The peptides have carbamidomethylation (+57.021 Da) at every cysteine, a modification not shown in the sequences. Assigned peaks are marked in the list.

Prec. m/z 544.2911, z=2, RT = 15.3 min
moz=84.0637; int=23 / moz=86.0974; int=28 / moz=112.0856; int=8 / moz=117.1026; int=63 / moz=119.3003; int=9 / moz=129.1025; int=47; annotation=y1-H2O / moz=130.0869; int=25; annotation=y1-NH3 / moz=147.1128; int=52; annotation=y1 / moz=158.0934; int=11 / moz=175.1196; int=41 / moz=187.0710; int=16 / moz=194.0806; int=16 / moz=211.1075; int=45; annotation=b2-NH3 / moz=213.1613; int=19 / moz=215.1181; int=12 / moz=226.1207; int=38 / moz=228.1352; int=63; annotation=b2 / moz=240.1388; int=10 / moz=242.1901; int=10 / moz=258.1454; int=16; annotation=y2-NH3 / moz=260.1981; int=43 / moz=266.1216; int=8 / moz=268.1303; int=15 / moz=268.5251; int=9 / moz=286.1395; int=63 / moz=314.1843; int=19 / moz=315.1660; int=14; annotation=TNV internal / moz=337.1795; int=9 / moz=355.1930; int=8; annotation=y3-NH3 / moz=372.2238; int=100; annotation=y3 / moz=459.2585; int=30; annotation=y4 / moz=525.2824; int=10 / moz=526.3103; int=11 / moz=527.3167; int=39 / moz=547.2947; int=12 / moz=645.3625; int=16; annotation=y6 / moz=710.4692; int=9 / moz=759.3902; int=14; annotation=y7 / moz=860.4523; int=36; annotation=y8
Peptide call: VQTNVSSPQK
Conf.: 99%
Modifications: none; Formula: C45H78N14O17; Mass error: +0.7 ppm; Protein match: Small ribosomal subunit protein uS12 (rpsL, P0A4A7); Residues: 34-43; Species: Streptococcus pneumoniae; Order not fixed by the main ion series: V1-Q2, V5-S6, P8-Q9

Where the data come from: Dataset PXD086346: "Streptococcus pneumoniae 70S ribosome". The sample under study is from Streptococcus pneumoniae TIGR4. The digesting enzyme was trypsin. The mass spectrometer used for acquisition was Q Exactive HF.